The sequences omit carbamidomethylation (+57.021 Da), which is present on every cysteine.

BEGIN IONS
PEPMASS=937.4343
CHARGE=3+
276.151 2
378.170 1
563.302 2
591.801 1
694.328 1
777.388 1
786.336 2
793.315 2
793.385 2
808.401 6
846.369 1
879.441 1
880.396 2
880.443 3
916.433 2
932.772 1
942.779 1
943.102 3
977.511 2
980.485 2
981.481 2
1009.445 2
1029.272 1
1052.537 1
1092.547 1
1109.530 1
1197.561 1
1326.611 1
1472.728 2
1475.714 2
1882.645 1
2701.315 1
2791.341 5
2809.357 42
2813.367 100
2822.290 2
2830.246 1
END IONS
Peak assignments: 276.151 y2 | 563.302 y5 | 808.401 y8 | 879.441 y9 | 980.485 y10 | 786.336 y15^2 | 1009.445 y19^2 | 694.328 b5 | 793.385 b6 | 977.511 b8 | 1092.547 b9
Sequences that fit:
1. EKLCYVALDFEN(+0.98)EM(+15.99)ATAASSSSLEK, 0.65
2. EKLCYVALDFENEM(+15.99)ATAASSSSLEK at M+1, 0.20
Either deamidation, or the instrument picked a heavier isotope.
Measured neutral mass: 2809.281 Da

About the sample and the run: The biological material was derived from Mus musculus. Digestion protease: trypsin. Acquisition was done on timsTOF Pro. Fragments with a clear isotope pattern were recalculated as singly charged ions.